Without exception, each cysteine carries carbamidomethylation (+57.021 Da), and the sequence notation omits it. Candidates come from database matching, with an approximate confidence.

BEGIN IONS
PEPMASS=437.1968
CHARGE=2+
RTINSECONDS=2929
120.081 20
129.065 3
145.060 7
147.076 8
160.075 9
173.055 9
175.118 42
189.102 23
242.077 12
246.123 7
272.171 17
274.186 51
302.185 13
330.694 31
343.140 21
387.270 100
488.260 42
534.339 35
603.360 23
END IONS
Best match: DGS(+79.97)FLVR
P(correct): 95%
Modified residues: phosphorylation on S3 | Precursor error: -0.3 ppm | Cleavages seen: 5 of 6 | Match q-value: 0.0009 | Neutral mass: 872.379 Da | Order not fixed by the main ion series: D1-G2
Fragment matches: 175.118 -> y1 +R, 274.186 -> y2 +V, 387.270 -> y3 +L, 534.339 -> y4 +F, 173.055 -> b2 +DG, 603.360 -> y5-H3PO4, 302.185 -> y5-H3PO4(2+), 330.694 -> y6-H3PO4(2+), 242.077 -> b3-H3PO4, 145.060 -> a2, 120.081 -> imm F

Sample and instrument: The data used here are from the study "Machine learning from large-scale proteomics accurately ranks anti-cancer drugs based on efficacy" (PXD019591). The sample originates from Homo sapiens. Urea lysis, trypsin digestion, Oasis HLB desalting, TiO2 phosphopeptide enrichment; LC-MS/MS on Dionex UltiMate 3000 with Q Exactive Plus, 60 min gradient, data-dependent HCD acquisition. The sample: material: cancer cell line. Proteins were proteolysed with trypsin. Instrument for these spectra: Q Exactive Plus.